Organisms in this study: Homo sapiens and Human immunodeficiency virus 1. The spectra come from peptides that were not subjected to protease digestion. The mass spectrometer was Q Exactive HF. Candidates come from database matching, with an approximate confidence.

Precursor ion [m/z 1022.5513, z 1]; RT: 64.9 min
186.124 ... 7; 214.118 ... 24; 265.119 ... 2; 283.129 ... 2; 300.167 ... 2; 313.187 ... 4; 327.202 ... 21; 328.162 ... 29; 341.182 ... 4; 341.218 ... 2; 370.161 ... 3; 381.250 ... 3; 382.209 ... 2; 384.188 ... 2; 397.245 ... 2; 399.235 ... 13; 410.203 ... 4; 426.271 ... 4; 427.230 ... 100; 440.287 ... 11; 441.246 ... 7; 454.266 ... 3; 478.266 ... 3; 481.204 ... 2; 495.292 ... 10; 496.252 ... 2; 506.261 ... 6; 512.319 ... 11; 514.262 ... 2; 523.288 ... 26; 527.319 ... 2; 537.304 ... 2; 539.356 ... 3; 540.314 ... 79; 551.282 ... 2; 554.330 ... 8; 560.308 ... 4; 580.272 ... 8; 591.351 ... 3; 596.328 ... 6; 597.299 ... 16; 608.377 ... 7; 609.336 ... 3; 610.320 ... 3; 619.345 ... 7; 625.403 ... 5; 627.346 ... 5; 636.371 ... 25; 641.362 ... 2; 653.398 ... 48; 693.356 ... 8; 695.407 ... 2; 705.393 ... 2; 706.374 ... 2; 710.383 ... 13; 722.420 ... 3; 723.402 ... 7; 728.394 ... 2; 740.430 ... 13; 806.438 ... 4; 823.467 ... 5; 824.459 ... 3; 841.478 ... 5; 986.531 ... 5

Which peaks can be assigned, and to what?
427.230 → b4
540.314 → b5
653.398 → b6
328.162 → b3
523.288 → b5-NH3
636.371 → b6-NH3
214.118 → b2
327.202 → int(NVI)
399.235 → a4
740.430 → b7
512.319 → a5
440.287 → int(NVII)
186.124 → a2
723.402 → b7-NH3
596.328 → y5
625.403 → a6
823.467 → b8-H2O
841.478 → b8
410.203 → b4-NH3
313.187 → int(VNV)
426.271 → int(VNVI)
370.161 → y3
722.420 → b7-H2O
300.167 → a3
265.119 → y2-H2O
283.129 → y2

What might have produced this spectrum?
  NVNVIISTY (prob. 99%)

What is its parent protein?
Elongation factor 2 (EEF2, P13639, Homo sapiens), residues 184 to 192.

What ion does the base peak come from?
Assignment for m/z 427.230: b4, i.e. the first 4 residues (NVNV), charge 1+.